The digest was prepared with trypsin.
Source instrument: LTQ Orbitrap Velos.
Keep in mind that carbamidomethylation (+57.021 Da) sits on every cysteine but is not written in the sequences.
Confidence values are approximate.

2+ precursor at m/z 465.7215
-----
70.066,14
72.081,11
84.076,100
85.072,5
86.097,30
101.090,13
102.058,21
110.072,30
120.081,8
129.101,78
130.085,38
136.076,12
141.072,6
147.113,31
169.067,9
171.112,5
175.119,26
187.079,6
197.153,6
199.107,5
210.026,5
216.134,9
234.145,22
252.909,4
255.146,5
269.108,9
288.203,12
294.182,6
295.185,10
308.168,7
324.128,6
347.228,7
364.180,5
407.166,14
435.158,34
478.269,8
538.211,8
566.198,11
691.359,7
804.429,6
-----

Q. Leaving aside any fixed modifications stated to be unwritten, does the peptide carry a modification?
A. Nope.

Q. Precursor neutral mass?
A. 929.428 Da, calculated as (m/z − 1.00728) × 2.

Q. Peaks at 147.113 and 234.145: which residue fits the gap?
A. The difference is 87.032, which corresponds to serine (S), residue mass 87.032.

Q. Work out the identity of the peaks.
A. y1-H2O (129.101), y1-NH3 (130.085), b4-H2O (435.158), y1 (147.113), Imm-H (110.072), Imm-L/I (86.097), y2 (234.145), b5-H2O (566.198), y2-H2O (216.134), y4 (478.269), y5++ (308.168), y3 (347.228), internal-GEH (324.128), y6-NH3++ (364.180)

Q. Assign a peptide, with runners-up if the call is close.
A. EGEHMLSK - near certain

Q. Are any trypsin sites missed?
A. It has none.

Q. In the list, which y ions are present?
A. y1, y2, y3, y4 and y5.